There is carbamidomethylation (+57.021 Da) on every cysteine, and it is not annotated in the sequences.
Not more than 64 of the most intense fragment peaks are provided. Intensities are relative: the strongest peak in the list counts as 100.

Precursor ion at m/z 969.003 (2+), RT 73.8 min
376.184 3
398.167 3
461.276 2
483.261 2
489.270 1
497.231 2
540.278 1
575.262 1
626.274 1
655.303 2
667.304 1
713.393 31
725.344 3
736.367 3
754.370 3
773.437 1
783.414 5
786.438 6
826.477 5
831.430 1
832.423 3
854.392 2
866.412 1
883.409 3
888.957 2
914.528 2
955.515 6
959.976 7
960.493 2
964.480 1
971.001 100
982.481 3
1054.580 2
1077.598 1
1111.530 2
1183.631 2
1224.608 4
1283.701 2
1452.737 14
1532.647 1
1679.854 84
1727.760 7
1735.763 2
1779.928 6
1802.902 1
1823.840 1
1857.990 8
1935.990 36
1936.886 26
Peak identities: 713.393 y6, 826.477 y7 +I, 955.515 y8 +E, 1054.580 y9 +V, 1183.631 y10 +E, 1679.854 y15, 483.261 b5, 540.278 b6 +G, 655.303 b7 +D, 754.370 b8 +V, 883.409 b9 +E, 982.481 b10 +V, 1111.530 b11 +E, 1224.608 b12 +I, 831.430 y15-H2O++, 736.367 b8-H2O, 964.480 b10-H2O, 960.493 p-NH3++, 398.167 int PQGD, 497.231 int PQGDV, 626.274 int PQGDVE
Best hit: ASVPQGDVEVEIPNLDVR
Confidence in the match: 99%
Modified residues: none | Theoretical neutral mass: 1935.9902 Da | Matched intensity: 39% | Neutral mass: 1935.991 Da | Stretches of unproven order: A1-V3, P4-Q5, P13-R18

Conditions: Enzymatic digestion was performed using trypsin. The experiment used timsTOF Pro as its mass spectrometer.